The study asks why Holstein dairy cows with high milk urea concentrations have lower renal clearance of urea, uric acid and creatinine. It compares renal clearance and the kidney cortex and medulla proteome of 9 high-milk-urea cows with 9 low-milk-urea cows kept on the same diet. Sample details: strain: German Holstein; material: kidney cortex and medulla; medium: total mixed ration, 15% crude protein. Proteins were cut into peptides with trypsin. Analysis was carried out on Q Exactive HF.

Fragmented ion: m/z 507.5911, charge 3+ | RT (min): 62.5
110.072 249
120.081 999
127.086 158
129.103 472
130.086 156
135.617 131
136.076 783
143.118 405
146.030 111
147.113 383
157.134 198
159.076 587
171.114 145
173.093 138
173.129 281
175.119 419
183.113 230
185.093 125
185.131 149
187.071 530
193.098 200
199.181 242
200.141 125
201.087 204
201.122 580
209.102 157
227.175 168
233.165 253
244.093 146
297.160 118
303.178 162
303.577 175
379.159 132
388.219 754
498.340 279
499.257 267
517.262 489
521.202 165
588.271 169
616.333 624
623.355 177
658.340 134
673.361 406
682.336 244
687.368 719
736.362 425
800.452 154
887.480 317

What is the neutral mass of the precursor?
From (m/z − 1.00728) × 3 we get 1519.751 Da.

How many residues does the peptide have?
16 residues long.

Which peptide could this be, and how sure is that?
DAGYGGISLAVEGPSK
Assignment confidence: 99%

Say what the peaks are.
- 129.103: y1-H2O+
- 130.086: y1-NH3+
- 136.076: immonium Y
- 143.118: int GI-CO
- 147.113: y1+
- 159.076: a2+
- 171.114: int GI
- 173.129: int IS-CO
- 183.113: int IS-H2O
- 185.093: int PS
- 187.071: b2+
- 201.122: int IS
- 244.093: b3+
- 388.219: y4+
- 499.257: y5-H2O+
- 517.262: y5+
- 521.202: b6+
- 616.333: y6+
- 687.368: y7+
- 800.452: y8+
- 887.480: y9+

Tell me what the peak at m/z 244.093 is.
The peak at m/z 244.093 belongs to b3+, i.e. the first 3 residues (DAG), charge 1+.